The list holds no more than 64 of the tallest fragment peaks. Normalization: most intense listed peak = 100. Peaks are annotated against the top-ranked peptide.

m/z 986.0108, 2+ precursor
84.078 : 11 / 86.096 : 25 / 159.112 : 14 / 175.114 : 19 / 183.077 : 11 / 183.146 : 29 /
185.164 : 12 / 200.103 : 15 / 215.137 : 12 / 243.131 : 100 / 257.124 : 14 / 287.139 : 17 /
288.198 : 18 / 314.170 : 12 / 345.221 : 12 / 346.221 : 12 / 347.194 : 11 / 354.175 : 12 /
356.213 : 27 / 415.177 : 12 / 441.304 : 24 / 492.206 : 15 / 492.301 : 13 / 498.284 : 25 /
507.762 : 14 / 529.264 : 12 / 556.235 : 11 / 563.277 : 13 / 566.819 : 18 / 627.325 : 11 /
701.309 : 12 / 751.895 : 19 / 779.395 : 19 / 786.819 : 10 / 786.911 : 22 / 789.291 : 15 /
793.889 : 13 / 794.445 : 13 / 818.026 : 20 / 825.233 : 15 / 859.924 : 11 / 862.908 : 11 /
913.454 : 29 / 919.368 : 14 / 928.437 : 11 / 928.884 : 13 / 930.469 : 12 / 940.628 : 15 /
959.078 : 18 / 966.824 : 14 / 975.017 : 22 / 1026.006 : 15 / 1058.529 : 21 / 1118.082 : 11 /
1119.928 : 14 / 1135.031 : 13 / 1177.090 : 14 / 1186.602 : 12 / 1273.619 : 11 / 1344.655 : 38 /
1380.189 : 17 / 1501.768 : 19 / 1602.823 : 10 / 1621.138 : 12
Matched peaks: y1 +R (175.114); y2 +L (288.198); y3 +G (345.221); y4 +F (492.301); y7 +FQY (930.469); y9 +GA (1058.529); y10 +Q (1186.602); y11 +S (1273.619); y12 +A (1344.655); y14^2+ +LE (793.889); b5 (498.284); b6 +E (627.325); b9 +ASQ (913.454); a2 (185.164); int. QGA (257.124); int. LEA (314.170); int. GDLE (415.177); imm(L/I) (86.096)
Proposed peptide: LVGDLEASQGAFQYFGLR
Confidence: 0.90
Modifications: none; Elemental formula: C90H135N23O27; Precursor mass error: +8.8 ppm; Share of listed intensity explained: 28%; Backbone bonds with an ion: 11 of 17; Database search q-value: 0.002; From protein: Protein disulfide-isomerase (L484_013361, W9R743); Position in protein: 302-319; Measured neutral mass: 1970.007 Da; Termini: one end was not made by the enzyme; Residues whose order the peaks leave open: L1-D4, G10-A11, F12-Y14

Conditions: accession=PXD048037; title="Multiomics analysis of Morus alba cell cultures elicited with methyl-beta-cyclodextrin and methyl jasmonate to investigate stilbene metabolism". Species of origin: Morus alba. The sample: material: suspension culture cells; extract: total protein, phenol extraction, tryptic digest. Proteins were digested with trypsin. Fragmentation: CID; instrument: 6550 iFunnel Q-TOF LC/MS.